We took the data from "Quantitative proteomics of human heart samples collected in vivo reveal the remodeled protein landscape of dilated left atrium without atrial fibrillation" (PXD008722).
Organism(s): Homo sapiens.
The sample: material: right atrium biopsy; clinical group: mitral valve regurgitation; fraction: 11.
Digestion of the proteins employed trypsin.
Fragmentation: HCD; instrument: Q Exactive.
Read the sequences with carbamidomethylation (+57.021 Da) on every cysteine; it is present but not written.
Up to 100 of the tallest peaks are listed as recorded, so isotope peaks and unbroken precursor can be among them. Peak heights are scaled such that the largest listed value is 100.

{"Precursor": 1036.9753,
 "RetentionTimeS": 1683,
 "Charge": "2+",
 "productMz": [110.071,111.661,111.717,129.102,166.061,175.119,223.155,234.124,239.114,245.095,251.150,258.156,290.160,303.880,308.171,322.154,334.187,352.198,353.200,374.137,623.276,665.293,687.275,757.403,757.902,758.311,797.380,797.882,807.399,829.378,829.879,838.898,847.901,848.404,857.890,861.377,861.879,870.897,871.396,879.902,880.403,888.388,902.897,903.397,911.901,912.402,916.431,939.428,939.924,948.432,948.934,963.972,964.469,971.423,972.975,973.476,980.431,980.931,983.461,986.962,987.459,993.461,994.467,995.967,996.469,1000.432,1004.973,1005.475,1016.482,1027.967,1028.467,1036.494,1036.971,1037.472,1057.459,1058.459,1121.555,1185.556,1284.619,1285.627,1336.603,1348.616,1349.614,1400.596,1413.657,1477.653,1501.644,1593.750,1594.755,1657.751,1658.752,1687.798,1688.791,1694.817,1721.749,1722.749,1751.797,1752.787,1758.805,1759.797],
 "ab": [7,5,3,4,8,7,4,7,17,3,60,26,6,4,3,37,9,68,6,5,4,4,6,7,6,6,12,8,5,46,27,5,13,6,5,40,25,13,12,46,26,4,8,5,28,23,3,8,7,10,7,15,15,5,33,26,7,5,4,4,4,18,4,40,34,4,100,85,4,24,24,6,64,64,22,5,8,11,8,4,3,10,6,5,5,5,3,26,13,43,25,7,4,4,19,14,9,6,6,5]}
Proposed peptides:
  IHTPM[Oxidation]EYKGELASYDM[Oxidation]R, 0.99
Theoretical neutral mass: 2071.9343 Da
Explained intensity: 75%
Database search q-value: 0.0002
Species: Homo sapiens
Neutral mass: 2071.936 Da
Assignments: 110.071 (immonium H), 175.119 (y1), 223.155 (a2), 251.150 (b2), 258.156 (y2-CH4SO), 322.154 (y2), 334.187 (b3-H2O), 352.198 (b3), 353.200 (b3 iso1), 374.137 (internal-PM[Oxidation]E), 623.276 (y5-CH4SO), 665.293 (internal-PM[Oxidation]EYK), 687.275 (y5), 758.311 (y6), 807.399 (y7-CH4SO), 829.378 (y14-CH4SO++), 829.879 (y14-CH4SO++ iso1), 861.377 (y14++), 861.879 (y14++ iso1), 879.902 (y15-CH4SO++), 880.403 (y15-CH4SO++ iso1), 888.388 (b7), 902.897 (y15-H2O++), 903.397 (y15-H2O++ iso1), 911.901 (y15++), 912.402 (y15++ iso1), 948.432 (y16-CH4SO++), 948.934 (y16-CH4SO++ iso1), 971.423 (y16-H2O++), 980.431 (y16++), 980.931 (y16++ iso1), 993.461 (y9-CH4SO), 994.467 (y9-CH4SO iso1), 1000.432 (y8), 1004.973 (precursor-CH4SO++), 1005.475 (precursor-CH4SO++ iso1), 1016.482 (b8), 1027.967 (precursor-H2O++), 1028.467 (precursor-H2O++ iso1), 1036.971 (precursor++), 1037.472 (precursor++ iso1), 1057.459 (y9), 1058.459 (y9 iso1), 1121.555 (y10-CH4SO), 1185.556 (y10), 1284.619 (y11-CH4SO), 1285.627 (y11-CH4SO iso1), 1348.616 (y11), 1349.614 (y11 iso1), 1413.657 (y12-CH4SO), 1477.653 (y12), 1657.751 (y14-CH4SO), 1658.752 (y14-CH4SO iso1), 1687.798 (b15-CH4SO), 1688.791 (b15-CH4SO iso1), 1721.749 (y14), 1722.749 (y14 iso1), 1751.797 (b15), 1752.787 (b15 iso1), 1758.805 (y15-CH4SO), 1759.797 (y15-CH4SO iso1)